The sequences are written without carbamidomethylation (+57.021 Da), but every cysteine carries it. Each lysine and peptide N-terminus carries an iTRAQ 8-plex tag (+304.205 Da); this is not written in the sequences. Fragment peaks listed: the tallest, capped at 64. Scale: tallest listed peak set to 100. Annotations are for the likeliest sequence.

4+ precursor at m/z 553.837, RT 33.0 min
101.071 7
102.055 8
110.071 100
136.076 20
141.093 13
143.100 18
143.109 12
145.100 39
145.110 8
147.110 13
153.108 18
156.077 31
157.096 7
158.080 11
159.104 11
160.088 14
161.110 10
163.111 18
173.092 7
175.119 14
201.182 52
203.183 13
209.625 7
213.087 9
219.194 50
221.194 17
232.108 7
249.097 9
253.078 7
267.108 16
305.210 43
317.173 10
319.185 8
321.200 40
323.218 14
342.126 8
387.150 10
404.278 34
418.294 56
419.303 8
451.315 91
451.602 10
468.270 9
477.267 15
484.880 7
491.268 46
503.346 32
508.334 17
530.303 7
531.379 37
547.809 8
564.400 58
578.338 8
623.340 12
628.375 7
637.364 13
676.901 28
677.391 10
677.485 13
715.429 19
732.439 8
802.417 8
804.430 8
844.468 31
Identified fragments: 451.32 -> y1+ | 628.38 -> y5++ | 676.90 -> y6++ | 451.60 -> y6+++ | 418.29 -> b1+ | 531.38 -> b2+ | 101.07 -> immonium Q | 102.06 -> immonium E | 305.21 -> tag ion
First choice: IIITDPDEQKK
Probability correct: 0.99
Modified residues: only the fixed ones
Monoisotopic mass: 2211.3243 Da
Matched intensity: 22%
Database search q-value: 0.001
Organism: Penaeus vannamei

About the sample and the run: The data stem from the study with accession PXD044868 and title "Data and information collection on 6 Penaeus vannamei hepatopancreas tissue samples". The sample material stems from Penaeus vannamei. Experimental condition: material: hepatopancreas; treatment: white spot syndrome virus infection; time: 12 h post infection. The protease used was trypsin. Which instrument? Q Exactive HF.